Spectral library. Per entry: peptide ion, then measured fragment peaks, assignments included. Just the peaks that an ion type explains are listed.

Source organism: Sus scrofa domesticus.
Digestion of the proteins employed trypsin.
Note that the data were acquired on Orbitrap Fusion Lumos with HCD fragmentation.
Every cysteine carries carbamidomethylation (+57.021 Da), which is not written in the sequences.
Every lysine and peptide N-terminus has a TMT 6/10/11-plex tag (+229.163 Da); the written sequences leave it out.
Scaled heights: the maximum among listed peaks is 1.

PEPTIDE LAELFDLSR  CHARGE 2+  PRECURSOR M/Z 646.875
120.081	0.30 "F immonium"
158.092	0.11 "y_1-NH3"
175.119	0.44 "y_1"
201.087	0.07 "internal AE"
201.123	0.07 "internal LS"
230.170	1.00 "tag ion"
245.124	0.14 "y_2-NH3"
262.151	0.07 "y_2"
263.102	0.07 "internal FD"
314.171	0.08 "internal AEL"
315.259	0.18 "a_1"
343.254	0.29 "b_1"
357.224	0.08 "y_3-H2O"
358.209	0.06 "y_3-NH3"
375.235	0.63 "y_3"
376.187	0.10 "internal LFD"
386.297	0.05 "a_2"
414.292	0.18 "b_2"
490.261	0.06 "y_4"
515.340	0.11 "a_3"
543.334	0.47 "b_3"
628.424	0.06 "a_4"
637.330	0.05 "y_5"
656.418	0.39 "b_4"
750.414	0.15 "y_6"
803.486	0.07 "b_5"
879.456	0.06 "y_7"
918.513	0.56 "b_6"
950.493	0.18 "y_8"
How sure: 99%

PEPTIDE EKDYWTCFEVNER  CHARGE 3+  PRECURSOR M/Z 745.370
120.081	0.16 "F immonium"
136.076	0.09 "Y immonium"
158.092	0.10 "y_1-NH3"
159.092	0.10 "W immonium"
175.119	0.46 "y_1"
230.170	1.00 "tag ion"
286.151	0.10 "y_2-H2O"
359.213	0.12 "b_1"
416.253	0.57 "b_3++"
497.785	0.13 "b_4++"
517.274	0.14 "y_4"
646.321	0.11 "y_5"
721.363	0.10 "b_7++"
793.383	0.09 "y_6"
831.498	0.10 "b_3"
953.413	0.11 "y_7"
1054.461	0.12 "y_8"
1403.602	0.09 "y_10"
How sure: 99%

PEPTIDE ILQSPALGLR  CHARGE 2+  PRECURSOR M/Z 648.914
158.092	0.09 "y_1-NH3"
169.097	0.06 "internal PA"
175.119	0.28 "y_1"
230.170	1.00 "tag ion"
242.150	0.05 "internal LQ"
256.128	0.07 "internal SPA"
271.176	0.05 "y_2-NH3"
282.181	0.05 "internal PAL"
315.259	0.27 "a_1"
328.197	0.08 "y_3-NH3"
339.202	0.09 "internal PALG"
343.254	0.33 "b_1"
345.224	0.05 "y_3"
384.188	0.03 "internal QSPA"
426.235	0.05 "internal LQSP"
441.281	0.07 "y_4-NH3"
452.287	0.04 "internal PALGL"
456.339	0.19 "b_2"
458.308	0.05 "y_4"
556.403	0.04 "a_3"
584.397	0.25 "b_3"
609.371	0.09 "y_6-NH3"
626.398	0.16 "y_6"
643.436	0.05 "a_4"
653.419	0.11 "b_4-H2O"
671.429	0.30 "b_4"
696.403	0.05 "y_7-NH3"
713.430	0.15 "y_7"
811.524	0.09 "a_6"
824.463	0.06 "y_8-NH3"
839.518	0.24 "b_6"
841.489	0.17 "y_8"
952.598	0.05 "b_7"
954.572	0.44 "y_9"
1009.624	0.12 "b_8"
How sure: 99%

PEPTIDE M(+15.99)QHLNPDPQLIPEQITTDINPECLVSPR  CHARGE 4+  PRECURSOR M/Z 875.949
175.119	0.31 "y_1"
185.092	0.11 "internal SP"
199.107	0.26 "internal PE-CO"
213.087	0.10 "internal PD"
226.118	0.50 "internal PQ"
227.102	0.56 "internal PE"
230.170	0.43 "tag ion"
255.145	0.12 "y_2-NH3"
272.171	0.28 "y_2"
321.665	0.14 "b_3++"
339.202	0.35 "internal PQL"
355.161	0.85 "internal PEQ"
359.203	0.31 "y_3"
378.207	0.12 "b_4++"
387.133	0.26 "internal PEC"
435.228	0.63 "b_5++"
438.198	0.20 "internal PDPQ"
458.272	0.15 "y_4"
468.245	0.15 "internal IPEQ"
500.216	0.14 "internal PECL"
532.755	0.11 "b_7-NH3++"
541.268	1.00 "b_7++"
551.282	0.12 "internal PDPQL"
571.356	0.12 "y_5"
578.324	0.19 "b_3-CH4SO"
589.794	0.15 "b_8++"
642.323	0.30 "b_3"
645.312	0.13 "b_9-NH3++"
653.824	0.91 "b_9++"
691.409	0.24 "b_4-CH4SO"
710.366	0.49 "b_10++"
731.386	0.32 "y_6"
755.407	0.24 "b_4"
766.908	0.13 "b_11++"
805.451	0.48 "b_5-CH4SO"
860.428	0.13 "y_7"
869.449	0.57 "b_5"
957.480	0.98 "y_8"
1017.530	0.54 "b_7-CH4SO"
1054.496	0.14 "y_9-NH3"
1071.523	0.52 "y_9"
1081.527	0.50 "b_7"
1184.607	0.18 "y_10"
1299.635	0.14 "y_11"
1400.680	0.12 "y_12"
1501.725	0.11 "y_13"
How sure: 99%

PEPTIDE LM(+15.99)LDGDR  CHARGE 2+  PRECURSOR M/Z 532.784
158.092	0.17 "y_1-NH3"
175.119	0.74 "y_1"
230.170	0.67 "tag ion"
273.119	0.07 "y_2-NH3"
315.260	0.30 "a_1"
330.141	0.08 "y_3-NH3"
343.255	0.23 "b_1"
347.167	0.97 "y_3"
426.292	0.23 "b_2-CH4SO"
445.168	0.07 "y_4-NH3"
462.195	0.06 "y_4"
490.290	0.07 "b_2"
500.786	1.00 "parent-CH4SO++"
539.376	0.12 "b_3-CH4SO"
575.279	0.08 "y_5"
654.403	0.46 "b_4-CH4SO"
658.316	0.18 "y_6-CH4SO"
711.425	0.08 "b_5-CH4SO"
826.452	0.17 "b_6-CH4SO"
How sure: 99%